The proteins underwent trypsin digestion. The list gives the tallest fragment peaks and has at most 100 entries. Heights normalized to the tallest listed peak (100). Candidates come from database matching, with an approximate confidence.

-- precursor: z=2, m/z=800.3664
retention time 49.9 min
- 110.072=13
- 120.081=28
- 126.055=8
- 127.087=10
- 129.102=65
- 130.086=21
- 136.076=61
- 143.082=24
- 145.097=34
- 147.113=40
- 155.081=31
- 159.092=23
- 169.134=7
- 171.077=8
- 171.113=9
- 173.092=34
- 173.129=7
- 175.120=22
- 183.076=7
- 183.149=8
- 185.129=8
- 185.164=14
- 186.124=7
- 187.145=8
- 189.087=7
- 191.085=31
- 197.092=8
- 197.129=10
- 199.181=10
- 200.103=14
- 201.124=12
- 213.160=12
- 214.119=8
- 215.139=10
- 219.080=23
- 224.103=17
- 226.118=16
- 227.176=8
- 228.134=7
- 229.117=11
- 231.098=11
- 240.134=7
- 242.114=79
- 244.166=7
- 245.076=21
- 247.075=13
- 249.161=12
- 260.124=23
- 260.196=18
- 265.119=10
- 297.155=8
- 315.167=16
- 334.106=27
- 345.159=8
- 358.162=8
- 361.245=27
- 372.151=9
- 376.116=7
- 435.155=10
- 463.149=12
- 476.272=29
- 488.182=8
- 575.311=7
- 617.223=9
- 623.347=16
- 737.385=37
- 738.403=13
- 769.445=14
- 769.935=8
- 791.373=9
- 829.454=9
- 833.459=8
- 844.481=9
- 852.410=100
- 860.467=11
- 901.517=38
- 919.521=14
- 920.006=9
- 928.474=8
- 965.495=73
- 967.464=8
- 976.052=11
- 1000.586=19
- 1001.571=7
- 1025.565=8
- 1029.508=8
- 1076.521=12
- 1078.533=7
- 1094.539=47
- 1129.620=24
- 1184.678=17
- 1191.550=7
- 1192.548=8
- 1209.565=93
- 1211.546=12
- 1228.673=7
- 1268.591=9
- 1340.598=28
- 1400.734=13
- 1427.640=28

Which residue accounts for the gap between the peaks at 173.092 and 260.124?
Difference 87.032, in line with serine (S) (residue mass 87.032).

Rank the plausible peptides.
{"ATSMDEIDNFDTLK": "99%"}

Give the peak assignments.
y1 +K at 147.113 | y2 +L at 260.196 | y3 +T at 361.245 | y4 +D at 476.272 | y6 +NF at 737.385 | y7 +D at 852.410 | y8 +I at 965.495 | y9 +E at 1094.539 | y10 +D at 1209.565 | y11 +M at 1340.598 | y12 +S at 1427.640 | b2 +AT at 173.092 | b3 +S at 260.124 | y1-H2O at 129.102 | y1-NH3 at 130.086 | y9-H2O at 1076.521 | y10-H2O at 1191.550 | y10-NH3 at 1192.548 | b2-H2O at 155.081 | b3-H2O at 242.114 | b5-H2O at 488.182 | b6-H2O at 617.223 | a2 at 145.097 | internal TS-H2O at 171.077 | internal TL-CO at 187.145 | internal TS at 189.087 | internal SM-CO at 191.085 | internal TL-H2O at 197.129 | internal ID-CO at 201.124 | internal TL at 215.139 | internal SM at 219.080 | internal ID at 229.117 | internal DE at 245.076 | internal MD at 247.075 | internal SMD at 334.106 | internal DEI at 358.162 | internal MDE at 376.116 | internal TSMD at 435.155 | internal SMDE at 463.149 | imm. F at 120.081